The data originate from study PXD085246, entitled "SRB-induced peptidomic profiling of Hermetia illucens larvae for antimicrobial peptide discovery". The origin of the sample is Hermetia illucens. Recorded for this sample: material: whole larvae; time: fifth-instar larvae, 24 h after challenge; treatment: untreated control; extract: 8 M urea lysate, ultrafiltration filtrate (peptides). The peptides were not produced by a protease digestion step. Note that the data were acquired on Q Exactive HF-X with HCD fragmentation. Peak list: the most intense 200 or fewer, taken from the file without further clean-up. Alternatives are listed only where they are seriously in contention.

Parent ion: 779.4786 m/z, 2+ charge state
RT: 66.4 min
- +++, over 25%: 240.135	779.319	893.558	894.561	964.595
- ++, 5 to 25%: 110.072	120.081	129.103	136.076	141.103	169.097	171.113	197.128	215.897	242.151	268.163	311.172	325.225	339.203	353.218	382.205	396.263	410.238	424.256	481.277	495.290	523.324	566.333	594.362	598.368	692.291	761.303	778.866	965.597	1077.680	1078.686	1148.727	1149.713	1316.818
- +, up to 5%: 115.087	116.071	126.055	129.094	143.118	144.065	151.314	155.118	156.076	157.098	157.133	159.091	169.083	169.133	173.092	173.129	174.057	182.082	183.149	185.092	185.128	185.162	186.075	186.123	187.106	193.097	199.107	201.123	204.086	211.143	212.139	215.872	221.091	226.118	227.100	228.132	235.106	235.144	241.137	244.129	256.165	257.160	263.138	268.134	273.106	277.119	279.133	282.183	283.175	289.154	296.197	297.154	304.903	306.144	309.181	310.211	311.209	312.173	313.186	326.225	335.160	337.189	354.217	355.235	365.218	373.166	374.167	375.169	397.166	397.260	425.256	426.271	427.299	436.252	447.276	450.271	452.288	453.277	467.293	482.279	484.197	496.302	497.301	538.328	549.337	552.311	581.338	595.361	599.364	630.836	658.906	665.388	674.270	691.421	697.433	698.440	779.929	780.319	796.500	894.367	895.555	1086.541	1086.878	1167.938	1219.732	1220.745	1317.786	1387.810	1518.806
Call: VAAPAAIAPVVPAARLA
Confidence in the match: firm
Calculated monoisotopic mass: 1556.9402 Da; Precursor error: +1.5 ppm; Backbone bonds with an ion: 10 of 16; Source protein: Calphotin-like (HERILL_LOCUS5707, A0A7R8UL47); Protein positions: 162-178; Order taken from the database: V1-A2, P12-A17
Peaks accounted for:
internal AP-28: 141.103
a2: 143.118
internal AP: 169.097
internal PV-28: 169.133
b2: 171.113
y2-18: 185.128
internal PV: 197.128
internal AAP: 240.135
internal AAP M+1: 241.137
b3: 242.151
internal AAI: 256.165
internal IAP: 282.183
internal PVV: 296.197
internal AAPA: 311.172
a4: 311.209
internal AAPA M+1: 312.173
b4: 339.203
internal PAAI: 353.218
b5: 410.238
internal PAAIA: 424.256
internal PAAIA M+1: 425.256
b6: 481.277
b6 M+1: 482.279
y6-17: 581.338
b7: 594.362
b7 M+1: 595.361
y6: 598.368
y14^2+: 658.906
y7: 697.433
y7 M+1: 698.440
y8: 796.500
y9: 893.558
y9 M+1: 894.561
y10: 964.595
y10 M+1: 965.597
y11: 1077.680
y11 M+1: 1078.686
y12: 1148.727
y14: 1316.818